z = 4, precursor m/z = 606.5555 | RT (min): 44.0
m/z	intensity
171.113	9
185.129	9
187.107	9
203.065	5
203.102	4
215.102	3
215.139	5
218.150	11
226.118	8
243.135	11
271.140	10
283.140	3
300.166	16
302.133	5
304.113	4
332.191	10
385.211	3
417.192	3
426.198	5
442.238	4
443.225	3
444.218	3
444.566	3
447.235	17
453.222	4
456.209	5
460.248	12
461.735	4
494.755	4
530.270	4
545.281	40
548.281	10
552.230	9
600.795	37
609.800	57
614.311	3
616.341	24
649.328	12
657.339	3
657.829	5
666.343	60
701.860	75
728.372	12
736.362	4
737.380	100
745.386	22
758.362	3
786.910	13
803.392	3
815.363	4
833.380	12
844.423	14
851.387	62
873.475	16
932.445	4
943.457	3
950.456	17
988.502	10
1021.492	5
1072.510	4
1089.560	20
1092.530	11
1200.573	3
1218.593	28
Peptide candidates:
  GK(+114.04)FTTSDVAAIETDKEGVQNAK: 0.99
Calculated monoisotopic mass: 2422.1976 Da
Intensity explained: 93%
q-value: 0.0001
Source protein: Hexokinase-1 (Hk1, P17710)
Location: 388-409
Peak labels: 737.380 -> y14++; 701.860 -> y13++; 851.387 -> b7; 666.343 -> y12++; 609.800 -> y11++; 545.281 -> y10++; 600.795 -> y11-H2O++; 1218.593 -> y11; 616.341 -> y6; 745.386 -> y7; 1089.560 -> y10; 447.235 -> b3; 950.456 -> b8; 300.166 -> b2; 873.475 -> y8; 844.423 -> y16++; 786.910 -> y15++; 649.328 -> b5; 460.248 -> y4; 728.372 -> y14-H2O++; 833.380 -> b7-H2O; 243.135 -> int(IE); 218.150 -> y2; 1092.530 -> b10; 988.502 -> y9; 548.281 -> b4; 332.191 -> y3; 185.129 -> int(AI); 187.107 -> int(DV-CO); 171.113 -> int(VA); 657.829 -> y12-NH3++; 215.139 -> int(IE-CO); 302.133 -> int(SDV); 1021.492 -> b9; 203.065 -> int(SD); 426.198 -> b7++; 494.755 -> y9++; 736.362 -> b6; 530.270 -> b4-H2O; 442.238 -> y4-H2O; 932.445 -> b8-H2O; 304.113 -> int(TSD); 203.102 -> int(TT); 657.339 -> y12-H2O++; 443.225 -> y4-NH3; 215.102 -> int(DV); 444.566 -> y12+++; 283.140 -> b2-NH3; 417.192 -> b7-H2O++; 1200.573 -> y11-H2O; 385.211 -> int(AAIE)

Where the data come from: Species sampled: Mus musculus. Sample details: material: macrophages; treatment: vehicle (PBS); extract: K-ε-GG ubiquitin remnant peptide enrichment. For digestion, trypsin was used. These are HCD spectra acquired on Q Exactive.